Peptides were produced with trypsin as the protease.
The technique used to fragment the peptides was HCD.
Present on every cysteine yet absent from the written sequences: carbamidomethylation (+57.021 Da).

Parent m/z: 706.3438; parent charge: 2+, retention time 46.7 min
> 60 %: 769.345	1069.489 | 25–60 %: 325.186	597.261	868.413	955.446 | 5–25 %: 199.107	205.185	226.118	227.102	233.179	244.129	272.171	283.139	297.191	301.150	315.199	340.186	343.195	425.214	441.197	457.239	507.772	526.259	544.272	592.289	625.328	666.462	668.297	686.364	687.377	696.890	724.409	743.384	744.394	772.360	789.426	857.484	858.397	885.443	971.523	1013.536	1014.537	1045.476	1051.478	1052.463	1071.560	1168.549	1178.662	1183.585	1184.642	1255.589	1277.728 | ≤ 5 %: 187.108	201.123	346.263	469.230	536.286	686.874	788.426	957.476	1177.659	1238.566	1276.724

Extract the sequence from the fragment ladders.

Precursor m/z 706.3438 at 2+ works out to 1410.673 Da neutral mass.

y series, reading in from the C-terminus, initial value water plus a proton (19.018):
y 425.214: +406.196 = an unresolved gap
y 597.261: +172.047 = possibly D + G (order not shown)
y 668.297: +71.036 = A
y 769.345: +101.048 = T
y 868.413: +99.068 = V
y 955.446: +87.033 = S
y 1069.489: +114.043 = N
y 1168.549: +99.060 = V
y 1255.589: +87.040 = S
From the end of the y ladder to the whole peptide (MH+): 156.09 = possibly R, or G + V (order not shown)

b series (read from the N-terminus; start 1.007, a proton):
b2 244.129: +243.122 = possibly D + K, or R + S (order not shown)
b3 343.195: +99.066 = V
b4 457.239: +114.044 = N
b5 544.272: +87.033 = S

Partial sequence: [gap 156.09]SVNSVTA[gap 172.047][gap 406.196].

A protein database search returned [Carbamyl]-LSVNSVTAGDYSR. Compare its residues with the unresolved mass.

[Carbamyl]-L weighs 156.090, for the gap of 156.09.
GD weighs 172.048, for the gap of 172.047.
YSR weighs 406.196, for the gap of 406.196.
Calculated mass 1410.674 Da; observed 1410.673 Da.

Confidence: 0.99
Fragment annotation:
  187.11 SV internal
  201.12 VT internal
  226.12 b(2)-H2O
  244.13 b(2)
  283.14 SVN-H2O internal
  301.15 SVN internal
  315.20 a(3)
  325.19 b(3)-H2O
  343.20 b(3)
  425.21 y(3)
  457.24 b(4)
  526.26 b(5)-H2O
  544.27 b(5)
  597.26 y(5)
  625.33 b(6)-H2O
  668.30 y(6)
  769.35 y(7)
  868.41 y(8)
  955.45 y(9)
  1051.48 y(10)-H2O
  1052.46 y(10)-NH3
  1069.49 y(10)
  1168.55 y(11)
  1238.57 y(12)-NH3
  1255.59 y(12)